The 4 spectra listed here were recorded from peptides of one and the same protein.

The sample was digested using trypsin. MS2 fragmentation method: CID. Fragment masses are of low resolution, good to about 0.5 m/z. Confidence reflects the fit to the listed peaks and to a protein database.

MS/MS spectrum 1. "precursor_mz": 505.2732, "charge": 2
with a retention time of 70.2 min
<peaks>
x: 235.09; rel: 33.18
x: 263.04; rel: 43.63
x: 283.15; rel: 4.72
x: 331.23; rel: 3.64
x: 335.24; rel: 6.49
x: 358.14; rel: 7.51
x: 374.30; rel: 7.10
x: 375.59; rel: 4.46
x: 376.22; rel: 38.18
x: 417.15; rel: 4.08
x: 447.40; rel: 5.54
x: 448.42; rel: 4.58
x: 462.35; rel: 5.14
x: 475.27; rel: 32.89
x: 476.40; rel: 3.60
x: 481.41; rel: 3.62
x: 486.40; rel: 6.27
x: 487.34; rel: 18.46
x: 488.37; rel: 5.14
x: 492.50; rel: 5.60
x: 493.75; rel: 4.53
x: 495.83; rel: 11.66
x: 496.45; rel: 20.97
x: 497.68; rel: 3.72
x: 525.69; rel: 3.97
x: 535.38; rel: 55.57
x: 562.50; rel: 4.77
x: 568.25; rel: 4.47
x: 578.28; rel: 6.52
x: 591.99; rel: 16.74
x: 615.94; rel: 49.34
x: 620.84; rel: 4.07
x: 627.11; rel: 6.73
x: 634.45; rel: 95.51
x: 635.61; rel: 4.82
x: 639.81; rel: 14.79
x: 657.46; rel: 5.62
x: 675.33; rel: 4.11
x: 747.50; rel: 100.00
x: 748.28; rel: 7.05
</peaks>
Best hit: DFLVSLGMK 0.99
Ion assignments: 747.50 -> y7+; 634.45 -> y6+; 535.38 -> y5+; 263.04 -> b2+; 376.22 -> b3+; 235.09 -> a2+; 475.27 -> b4+; 496.45 -> prec-H2O++; 358.14 -> b3-H2O+; 374.30 -> y7++; 335.24 -> y3+; 657.46 -> b6-H2O+; 635.61 -> y6+ iso1; 675.33 -> b6+; 476.40 -> b4+ iso1

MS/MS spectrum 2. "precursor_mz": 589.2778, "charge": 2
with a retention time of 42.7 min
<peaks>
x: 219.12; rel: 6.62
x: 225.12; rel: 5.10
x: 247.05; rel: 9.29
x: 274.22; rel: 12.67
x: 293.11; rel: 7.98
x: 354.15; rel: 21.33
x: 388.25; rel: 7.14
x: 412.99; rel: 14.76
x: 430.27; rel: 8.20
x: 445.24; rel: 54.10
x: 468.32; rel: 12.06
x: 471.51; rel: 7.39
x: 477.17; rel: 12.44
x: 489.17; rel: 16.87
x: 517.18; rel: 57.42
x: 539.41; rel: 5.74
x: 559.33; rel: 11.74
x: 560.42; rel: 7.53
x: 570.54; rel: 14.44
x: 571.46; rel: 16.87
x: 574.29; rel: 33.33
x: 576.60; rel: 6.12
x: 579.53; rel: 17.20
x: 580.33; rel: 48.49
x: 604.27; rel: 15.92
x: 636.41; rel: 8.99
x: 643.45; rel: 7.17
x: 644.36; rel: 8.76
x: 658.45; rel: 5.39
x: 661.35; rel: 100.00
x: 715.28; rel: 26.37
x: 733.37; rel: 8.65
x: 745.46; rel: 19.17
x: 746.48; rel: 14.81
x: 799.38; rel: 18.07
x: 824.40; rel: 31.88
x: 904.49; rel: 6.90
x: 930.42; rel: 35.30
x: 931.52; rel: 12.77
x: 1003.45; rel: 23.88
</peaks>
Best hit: (-17.03)-QIEYSEGNVR 0.99
Ion assignments: 661.35 -> y6+; 517.18 -> b4+; 445.24 -> y4+; 580.33 -> prec-H2O++; 574.29 -> y5+; 824.40 -> y7+; 715.28 -> b6-H2O+; 1003.45 -> b9+; 354.15 -> b3+; 489.17 -> a4+; 604.27 -> b5+; 412.99 -> y7++; 274.22 -> y2+; 477.17 -> y8++; 468.32 -> y8-H2O++; 644.36 -> y6-NH3+; 733.37 -> b6+; 643.45 -> y6-H2O+; 388.25 -> y3+; 904.49 -> b8+; 225.12 -> b2+

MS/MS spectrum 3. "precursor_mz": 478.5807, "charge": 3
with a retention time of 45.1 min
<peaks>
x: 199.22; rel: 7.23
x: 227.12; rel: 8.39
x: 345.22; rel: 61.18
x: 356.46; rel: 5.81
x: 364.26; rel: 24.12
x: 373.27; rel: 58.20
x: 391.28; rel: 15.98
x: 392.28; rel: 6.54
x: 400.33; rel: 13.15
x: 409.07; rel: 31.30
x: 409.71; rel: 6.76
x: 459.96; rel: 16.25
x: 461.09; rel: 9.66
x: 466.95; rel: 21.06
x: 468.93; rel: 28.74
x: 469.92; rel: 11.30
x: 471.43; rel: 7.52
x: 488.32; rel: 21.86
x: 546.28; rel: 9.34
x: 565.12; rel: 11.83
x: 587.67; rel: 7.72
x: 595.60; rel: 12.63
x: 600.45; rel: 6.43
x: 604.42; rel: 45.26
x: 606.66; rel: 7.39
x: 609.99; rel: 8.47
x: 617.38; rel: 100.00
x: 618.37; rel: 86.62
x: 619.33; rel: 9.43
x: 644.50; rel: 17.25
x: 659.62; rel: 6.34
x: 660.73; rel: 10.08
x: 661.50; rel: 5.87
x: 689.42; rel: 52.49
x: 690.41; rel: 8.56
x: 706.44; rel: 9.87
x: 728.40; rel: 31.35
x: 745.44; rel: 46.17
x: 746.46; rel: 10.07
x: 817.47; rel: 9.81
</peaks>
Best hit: IIEDFAQENNIK 0.99
Ion assignments: 617.38 -> y5+; 345.22 -> b6++; 373.27 -> y6++; 689.42 -> b6+; 745.44 -> y6+; 604.42 -> y10++; 409.07 -> y7++ or b7++; 364.26 -> y6-H2O++; 488.32 -> y4+; 644.50 -> b11++; 660.73 -> y11++; 746.46 -> y6+ iso1; 817.47 -> b7+; 690.41 -> b6+ iso1; 227.12 -> b2+; 587.67 -> b10++; 199.22 -> a2+

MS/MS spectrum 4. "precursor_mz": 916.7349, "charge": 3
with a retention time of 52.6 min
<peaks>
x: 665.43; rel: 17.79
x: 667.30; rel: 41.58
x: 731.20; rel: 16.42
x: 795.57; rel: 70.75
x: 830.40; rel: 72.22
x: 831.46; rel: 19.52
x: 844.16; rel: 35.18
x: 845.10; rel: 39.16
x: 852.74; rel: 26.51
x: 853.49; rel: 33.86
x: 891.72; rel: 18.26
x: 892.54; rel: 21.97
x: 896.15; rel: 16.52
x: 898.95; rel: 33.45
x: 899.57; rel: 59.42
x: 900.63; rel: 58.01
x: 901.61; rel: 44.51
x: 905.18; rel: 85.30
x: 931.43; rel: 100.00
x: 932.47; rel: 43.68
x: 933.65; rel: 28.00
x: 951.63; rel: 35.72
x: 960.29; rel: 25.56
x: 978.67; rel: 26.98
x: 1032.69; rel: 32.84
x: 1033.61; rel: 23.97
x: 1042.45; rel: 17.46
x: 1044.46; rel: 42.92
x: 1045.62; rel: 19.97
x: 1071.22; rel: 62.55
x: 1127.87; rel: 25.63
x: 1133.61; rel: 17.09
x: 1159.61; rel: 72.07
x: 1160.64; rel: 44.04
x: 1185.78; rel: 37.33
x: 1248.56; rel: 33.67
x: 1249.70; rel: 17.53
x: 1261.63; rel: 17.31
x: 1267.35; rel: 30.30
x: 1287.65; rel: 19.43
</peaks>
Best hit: TDYDLGQHQTTSNQDLTYFDEEK 0.99
Ion assignments: 931.43 -> y7+; 830.40 -> y6+; 1159.61 -> y9+ or b10+; 795.57 -> y13++ or b14++; 1071.22 -> y18++; 932.47 -> y7+ iso1; 1044.46 -> y8+; 667.30 -> y5+; 978.67 -> y16++; 852.74 -> b15++; 1127.87 -> y19++; 960.29 -> b17++; 1045.62 -> y8+ iso1; 831.46 -> y6+ iso1; 1287.65 -> y10+; 665.43 -> b12-H2O++ or b6+; 1042.45 -> y17++; 731.20 -> b13++

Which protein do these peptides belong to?
Glycine--tRNA ligase (glyQS, A0A1M5ZIQ0, Butyrivibrio fibrisolvens).

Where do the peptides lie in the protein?
IIEDFAQENNIK (105-116), DFLVSLGMK (251-259), TDYDLGQHQTTSNQDLTYFDEEK (301-323), QIEYSEGNVR (447-456).

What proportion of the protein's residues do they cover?
54 of 472 residues; coverage 11%.